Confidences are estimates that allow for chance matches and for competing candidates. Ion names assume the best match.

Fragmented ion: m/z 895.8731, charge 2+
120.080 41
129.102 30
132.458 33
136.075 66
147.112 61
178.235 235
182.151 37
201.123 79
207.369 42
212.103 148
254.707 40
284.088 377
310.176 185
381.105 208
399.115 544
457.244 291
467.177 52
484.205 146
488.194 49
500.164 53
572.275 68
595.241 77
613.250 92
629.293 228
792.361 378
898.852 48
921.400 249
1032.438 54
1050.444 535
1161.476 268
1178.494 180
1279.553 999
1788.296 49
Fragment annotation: 147.112 -> y1 +K; 310.176 -> y2 +Y; 457.244 -> y3 +F; 572.275 -> y4 +D; 629.293 -> y5 +G; 792.361 -> y6 +Y; 921.400 -> y7 +E; 1050.444 -> y8 +E; 1178.494 -> y9 +Q; 1279.553 -> y10 +T; 284.088 -> b3 +N(-17.03)AD; 399.115 -> b4 +D; 613.250 -> b6 +IT; 129.102 -> y1-18; 1032.438 -> y8-18; 1161.476 -> y9-17; 381.105 -> b4-18; 595.241 -> b6-18; 120.080 -> F immonium; 136.075 -> Y immonium
First choice: N(-17.03)ADDITQEEYGDFYK - 70%
Precursor neutral mass: 1789.732 Da

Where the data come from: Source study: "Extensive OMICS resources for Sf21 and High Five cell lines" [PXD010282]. The study covers Spodoptera frugiperda and Trichoplusia ni. Sample conditions: strain: High Five; material: cells; extract: tryptic peptides, high pH reversed-phase prefractionated; method: MaxQuant Andromeda peak list, HCD FTMS. The peptides result from digestion with trypsin. The software merged each recognised isotope cluster into one peak at charge 1.